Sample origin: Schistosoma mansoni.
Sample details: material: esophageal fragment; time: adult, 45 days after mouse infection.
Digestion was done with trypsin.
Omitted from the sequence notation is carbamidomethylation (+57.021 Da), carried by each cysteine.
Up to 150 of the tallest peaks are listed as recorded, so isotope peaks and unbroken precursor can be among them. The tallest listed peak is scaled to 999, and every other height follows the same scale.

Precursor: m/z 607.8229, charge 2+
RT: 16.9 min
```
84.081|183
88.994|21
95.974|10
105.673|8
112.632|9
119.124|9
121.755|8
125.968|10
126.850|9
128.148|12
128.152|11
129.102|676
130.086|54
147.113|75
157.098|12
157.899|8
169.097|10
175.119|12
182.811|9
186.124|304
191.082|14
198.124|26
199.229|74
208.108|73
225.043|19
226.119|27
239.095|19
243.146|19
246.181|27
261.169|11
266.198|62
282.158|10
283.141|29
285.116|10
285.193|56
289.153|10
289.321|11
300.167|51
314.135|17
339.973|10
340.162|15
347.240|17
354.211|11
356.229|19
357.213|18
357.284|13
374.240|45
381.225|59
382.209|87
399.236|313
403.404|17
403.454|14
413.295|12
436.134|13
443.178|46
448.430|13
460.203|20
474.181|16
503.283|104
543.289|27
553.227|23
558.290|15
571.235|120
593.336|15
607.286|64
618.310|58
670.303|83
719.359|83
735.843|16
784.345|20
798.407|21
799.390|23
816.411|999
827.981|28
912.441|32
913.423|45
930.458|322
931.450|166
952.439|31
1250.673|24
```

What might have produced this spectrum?
VGKNPTDEQVK 0.99

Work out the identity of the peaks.
y1 at 147.113 | y2 at 246.181 | y3 at 374.240 | y4 at 503.283 | y5 at 618.310 | y6 at 719.359 | y7 at 816.411 | y8 at 930.458 | y10²⁺ at 558.290 | b2 at 157.098 | b3 at 285.193 | b4 at 399.236 | y1-NH3 at 130.086 | y3-H2O at 356.229 | y3-NH3 at 357.213 | y7-H2O at 798.407 | y7-NH3 at 799.390 | y8-H2O at 912.441 | y8-NH3 at 913.423 | b4-H2O at 381.225 | b4-NH3 at 382.209 | b9-NH3 at 952.439 | a2 at 129.102 | internal-GK at 186.124 | internal-KN at 243.146 | internal-GKN at 300.167 | internal-PTD at 314.135 | internal-PTDE at 443.178 | internal-TDEQ at 474.181 | internal-PTDEQ at 571.235 | internal-PTDEQV at 670.303 | imm(K-NH3) at 84.081

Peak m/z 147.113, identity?
m/z 147.113 corresponds to y1, i.e. the last residue (K), charge 1+.

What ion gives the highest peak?
The ion observed at m/z 816.411 is y7. It represents the last 7 residues (PTDEQVK), charge 1+.